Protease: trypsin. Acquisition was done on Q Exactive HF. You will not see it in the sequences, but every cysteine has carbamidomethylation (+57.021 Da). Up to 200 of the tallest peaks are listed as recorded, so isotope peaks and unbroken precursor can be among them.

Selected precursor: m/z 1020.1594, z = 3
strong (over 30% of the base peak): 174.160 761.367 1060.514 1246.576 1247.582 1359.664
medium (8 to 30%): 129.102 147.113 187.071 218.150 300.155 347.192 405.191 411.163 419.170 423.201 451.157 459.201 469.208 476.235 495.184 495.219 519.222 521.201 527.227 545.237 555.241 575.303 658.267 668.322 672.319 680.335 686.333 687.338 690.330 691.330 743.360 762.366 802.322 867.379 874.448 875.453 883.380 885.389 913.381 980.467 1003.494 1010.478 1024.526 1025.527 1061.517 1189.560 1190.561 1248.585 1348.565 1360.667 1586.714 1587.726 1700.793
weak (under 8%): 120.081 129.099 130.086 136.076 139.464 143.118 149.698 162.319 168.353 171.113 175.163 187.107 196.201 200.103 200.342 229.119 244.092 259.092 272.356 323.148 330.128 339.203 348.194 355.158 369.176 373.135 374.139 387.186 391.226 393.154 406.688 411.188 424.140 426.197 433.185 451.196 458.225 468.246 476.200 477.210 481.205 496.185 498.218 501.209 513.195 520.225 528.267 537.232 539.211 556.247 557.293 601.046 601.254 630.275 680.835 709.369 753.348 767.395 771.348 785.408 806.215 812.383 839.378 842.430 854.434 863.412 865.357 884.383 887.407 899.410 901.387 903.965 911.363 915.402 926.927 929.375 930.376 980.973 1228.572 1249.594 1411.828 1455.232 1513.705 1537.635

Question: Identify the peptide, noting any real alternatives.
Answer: GISVEAEVGSIGGEEDGIIGEGELADVEEAK (0.99)

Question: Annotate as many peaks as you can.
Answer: 129.102 y1-H2O; 130.086 y1-NH3; 143.118 a2; 147.113 y1; 171.113 b2; 187.071 internal-GE; 187.107 internal-SV; 218.150 y2; 229.119 internal-VE; 244.092 internal-GGE; 259.092 internal-EE; 300.155 internal-VEA; 330.128 internal-EAE; 339.203 b4-H2O; 347.192 y3; 373.135 internal-GGEE; 387.186 internal-SVEA; 458.225 y4-H2O; 468.246 b5-H2O; 476.235 y4; 557.293 b6; 575.303 y5; 668.322 b7-H2O; 672.319 y6-H2O; 680.335 y13++; 680.835 y13++ 13C; 686.333 b7; 687.338 b7 13C; 690.330 y6; 691.330 y6 13C; 743.360 y7-H2O; 761.367 y7; 762.366 y7 13C; 767.395 b8-H2O; 785.408 b8; 842.430 b9; 874.448 y8; 875.453 y8 13C; 1003.494 y9; 1024.526 b11-H2O; 1025.527 b11-H2O 13C; 1060.514 y10; 1061.517 y10 13C; 1189.560 y11; 1190.561 y11 13C; 1228.572 y12-H2O; 1246.576 y12; 1247.582 y12 13C; 1248.585 y12 13C2; 1249.594 y12 13C3; 1359.664 y13; 1360.667 y13 13C; 1586.714 b17; 1587.726 b17 13C

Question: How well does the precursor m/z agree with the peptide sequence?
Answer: Calculated m/z 1020.1577 implies an error of +1.6 ppm.

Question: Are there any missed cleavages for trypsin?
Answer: Missed cleavages: none.